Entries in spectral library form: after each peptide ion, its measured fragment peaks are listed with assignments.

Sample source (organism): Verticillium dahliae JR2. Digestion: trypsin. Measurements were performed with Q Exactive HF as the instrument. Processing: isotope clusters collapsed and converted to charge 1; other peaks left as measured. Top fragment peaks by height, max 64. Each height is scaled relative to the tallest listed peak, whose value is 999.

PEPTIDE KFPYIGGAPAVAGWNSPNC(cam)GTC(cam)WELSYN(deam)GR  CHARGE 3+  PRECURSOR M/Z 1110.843
232.141 [999] <y2>
254.807 [61]
261.124 [66] <int. PY>
268.166 [67] <int. PAV>
291.365 [60]
347.167 [540] <y3>
374.211 [75]
510.231 [322] <y4>
559.292 [94]
597.262 [477] <y5>
710.347 [336] <y6>
834.450 [381] <b8>
839.386 [247] <y7>
840.404 [67]
1002.539 [154] <b10>
1025.470 [111] <y8>
1101.594 [285] <b11>
1172.640 [145] <b12>
1185.486 [125] <y9>
1229.667 [135] <b13>
1338.108 [188]
1343.562 [237] <y11>
1504.591 [74]
1530.776 [82]
1617.682 [82]
1714.682 [887] <y14>
1801.702 [213] <y15>
3103.358 [77]
Est. probability: 0.99

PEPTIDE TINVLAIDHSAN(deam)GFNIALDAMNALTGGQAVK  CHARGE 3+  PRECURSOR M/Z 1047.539
215.139 [241] <b2>
228.134 [80] <int. IN>
300.156 [83] <int. AID>
317.217 [143] <y3>
327.200 [75] <int. INV>
329.181 [458] <b3>
400.256 [63] <a4>
410.234 [55] <b4-H2O>
415.194 [57]
428.250 [470] <b4>
445.276 [57] <y4>
502.299 [138] <y5>
503.192 [71]
523.327 [65] <b5-H2O>
541.333 [83] <b5>
559.320 [685] <y6>
594.364 [156] <b6-H2O>
612.375 [76] <b6>
616.272 [69]
660.370 [935] <y7>
728.345 [67]
734.358 [65]
773.454 [753] <y8>
841.434 [428] <b16++>
844.322 [68]
844.487 [416] <y9>
868.431 [58] <b17-NH3++>
876.942 [150] <b17++>
957.394 [142]
958.537 [951] <y10>
1028.446 [371]
1089.573 [835] <y11>
1113.529 [61]
1117.584 [73] <b11-H2O>
1135.611 [523] <b11>
1141.528 [538]
1143.559 [141]
1160.612 [377] <y12>
1161.601 [259]
1184.583 [68] <b23++>
1212.555 [67]
1240.574 [55]
1250.626 [194] <b12>
1254.601 [131]
1258.594 [146] <y13-NH3>
1275.639 [999] <y13>
1277.615 [79]
1307.650 [200] <b13>
1308.627 [81]
1309.659 [59]
1325.636 [90]
1330.435 [72]
1330.733 [56]
1354.629 [176]
1388.716 [673] <y14>
1442.696 [55]
1454.704 [294] <b14>
1459.750 [352] <y15>
1568.767 [879] <b15>
1681.834 [431] <b16>
1752.871 [327] <b17>
1866.933 [56]
1980.984 [68] <b19>
2368.135 [117] <b23>
Est. probability: 0.98